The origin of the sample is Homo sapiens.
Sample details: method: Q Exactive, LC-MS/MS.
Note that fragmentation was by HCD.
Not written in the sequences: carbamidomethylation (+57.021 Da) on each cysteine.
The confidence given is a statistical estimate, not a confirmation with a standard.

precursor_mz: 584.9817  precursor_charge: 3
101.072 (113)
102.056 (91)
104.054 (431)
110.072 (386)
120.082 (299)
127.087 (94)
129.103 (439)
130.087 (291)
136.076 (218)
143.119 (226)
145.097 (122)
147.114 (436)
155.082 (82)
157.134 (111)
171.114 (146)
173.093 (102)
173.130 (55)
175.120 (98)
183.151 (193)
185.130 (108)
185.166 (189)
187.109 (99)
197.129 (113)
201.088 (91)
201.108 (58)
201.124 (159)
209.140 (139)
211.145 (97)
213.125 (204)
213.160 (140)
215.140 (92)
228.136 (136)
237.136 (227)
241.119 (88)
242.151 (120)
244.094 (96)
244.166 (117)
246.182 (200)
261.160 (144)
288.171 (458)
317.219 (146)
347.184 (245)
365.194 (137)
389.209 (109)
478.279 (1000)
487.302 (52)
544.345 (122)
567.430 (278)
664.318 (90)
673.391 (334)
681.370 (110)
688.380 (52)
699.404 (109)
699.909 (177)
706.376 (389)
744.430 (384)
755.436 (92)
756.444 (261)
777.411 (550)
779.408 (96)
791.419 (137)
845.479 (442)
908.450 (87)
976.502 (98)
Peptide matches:
1) HVQLPMAMTAENLAVK (prob. 0.99)
Modified residues: none
Formula: C76H129N21O22S2
Mass error: +9.7 ppm
Measured neutral mass: 1751.923 Da
Stretches of unproven order: H1-V2, N12-L13
Peaks accounted for: 478.279 b4+, 777.411 b7+, 288.171 b5++, 845.479 y8+, 129.103 y1-H2O+, 147.114 y1+, 104.054 Imm-M, 706.376 b6+, 110.072 Imm-H, 744.430 y7+, 673.391 y6+, 130.087 y1-NH3+, 347.184 b3-H2O+, 237.136 b2+, 143.119 AV-CO internal, 246.182 y2+, 183.151 LP-CO internal, 317.219 y3+, 171.114 AV internal, 209.140 a2+, 365.194 b3+, 228.136 VQ internal, 544.345 y5+, 145.097 TA-CO internal, 242.151 QL internal, 101.072 Imm-Q, 157.134 LA-CO internal, 389.209 b7++, 185.130 LA internal, 173.093 TA internal, 211.145 LP internal, 244.094 EN internal, 102.056 Imm-E, 201.088 AE internal, 908.450 b8+, 155.082 TA-H2O internal